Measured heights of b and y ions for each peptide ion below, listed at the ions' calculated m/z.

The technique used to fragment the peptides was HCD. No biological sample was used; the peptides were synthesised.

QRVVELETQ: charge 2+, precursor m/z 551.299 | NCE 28
854.473  1.00 "b(7)"
147.076  0.75 "y(1)"
248.124  0.70 "y(2)"
612.346  0.54 "b(5)"
725.430  0.43 "b(6)"
955.521  0.25 "b(8)"
483.304  0.15 "b(4)"
285.167  0.04 "b(2)"
384.235  0.04 "b(3)"
478.264  0.04 "b(8)^2"
427.740  0.03 "b(7)^2"
306.677  0.03 "b(5)^2"
377.167  0.02 "y(3)"
363.219  0.02 "b(6)^2"
490.251  0.01 "y(4)"

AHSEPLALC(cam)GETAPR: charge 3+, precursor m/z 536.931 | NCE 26
630.321  1.00 "y(6)"
706.352  0.98 "b(7)"
790.351  0.76 "y(7)"
819.436  0.46 "b(8)"
395.679  0.34 "y(7)^2"
444.257  0.33 "y(4)"
635.315  0.25 "b(6)"
353.680  0.20 "b(7)^2"
410.222  0.17 "b(8)^2"
573.299  0.17 "y(5)"
452.221  0.16 "y(8)^2"
903.435  0.14 "y(8)"
272.172  0.14 "y(2)"
343.209  0.12 "y(3)"
425.178  0.11 "b(4)"
522.231  0.07 "b(5)"
974.472  0.05 "y(9)"
979.467  0.05 "b(9)"
318.161  0.03 "b(6)^2"
209.103  0.03 "b(2)"
490.237  0.03 "b(9)^2"
175.119  0.02 "y(1)"
592.808  0.02 "y(11)^2"
1036.488  0.02 "b(10)"
261.619  0.02 "b(5)^2"
583.269  0.01 "b(11)^2"
518.748  0.01 "b(10)^2"
633.793  0.01 "b(12)^2"
222.632  0.01 "y(4)^2"
296.135  0.01 "b(3)"
487.740  0.01 "y(9)^2"
1165.531  0.01 "b(11)"
717.838  0.01 "b(14)^2"

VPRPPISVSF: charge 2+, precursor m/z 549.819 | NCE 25
253.118  1.00 "y(2)"
846.520  1.00 "b(8)"
467.279  0.42 "b(9)^2"
747.451  0.38 "b(7)"
166.086  0.36 "y(1)"
933.552  0.25 "b(9)"
660.419  0.22 "b(6)"
423.763  0.17 "b(8)^2"
374.229  0.15 "b(7)^2"
500.285  0.12 "y(9)^2"
746.408  0.08 "y(7)"
353.230  0.07 "b(3)"
999.562  0.06 "y(9)"
352.187  0.05 "y(3)"
902.509  0.04 "y(8)"
439.219  0.03 "y(4)"
330.713  0.02 "b(6)^2"
197.128  0.02 "b(2)"
649.356  0.01 "y(6)"
450.282  0.01 "b(4)"

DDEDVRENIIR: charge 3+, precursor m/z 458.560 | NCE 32
450.275  1.00 "y(7)^2"
572.309  0.51 "y(9)^2"
507.788  0.44 "y(8)^2"
175.119  0.19 "y(1)"
629.823  0.18 "y(10)^2"
400.741  0.16 "y(6)^2"
231.061  0.16 "b(2)"
288.203  0.09 "y(2)"
644.373  0.06 "y(5)"
515.330  0.05 "y(4)"
401.287  0.03 "y(3)"
360.104  0.02 "b(3)"
475.131  0.01 "b(4)"